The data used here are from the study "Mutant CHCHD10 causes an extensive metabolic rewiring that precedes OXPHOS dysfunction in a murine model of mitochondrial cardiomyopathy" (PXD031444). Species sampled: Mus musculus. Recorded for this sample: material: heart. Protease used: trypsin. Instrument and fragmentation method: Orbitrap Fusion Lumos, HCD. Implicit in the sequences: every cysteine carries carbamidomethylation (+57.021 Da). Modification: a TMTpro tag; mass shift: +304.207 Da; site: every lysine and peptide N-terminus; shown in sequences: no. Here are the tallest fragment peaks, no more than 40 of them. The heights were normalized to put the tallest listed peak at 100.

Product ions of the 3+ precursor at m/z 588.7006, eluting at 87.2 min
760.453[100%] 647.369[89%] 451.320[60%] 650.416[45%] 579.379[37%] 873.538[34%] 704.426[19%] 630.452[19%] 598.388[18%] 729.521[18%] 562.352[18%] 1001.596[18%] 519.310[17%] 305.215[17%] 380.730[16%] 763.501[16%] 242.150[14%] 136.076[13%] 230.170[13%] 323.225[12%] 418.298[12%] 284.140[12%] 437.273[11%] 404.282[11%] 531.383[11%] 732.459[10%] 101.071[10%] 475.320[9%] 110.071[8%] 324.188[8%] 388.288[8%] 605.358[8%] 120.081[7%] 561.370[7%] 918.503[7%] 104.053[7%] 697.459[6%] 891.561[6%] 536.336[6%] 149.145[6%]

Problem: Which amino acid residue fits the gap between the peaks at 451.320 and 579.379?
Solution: The spacing comes out at 128.059. That corresponds to glutamine (Q), residue mass 128.059.

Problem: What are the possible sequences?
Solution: {"VDQLLQLAQK": "99%"}

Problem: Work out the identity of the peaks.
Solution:
101.071 → immonium Q
242.150 → int. QL
305.215 → whole tag
404.282 → b1
451.320 → y1
519.310 → b2
561.370 → y2-H2O
562.352 → y2-NH3
579.379 → y2
647.369 → b3
650.416 → y3
732.459 → a4
760.453 → b4
763.501 → y4
873.538 → b5
891.561 → y5
1001.596 → b6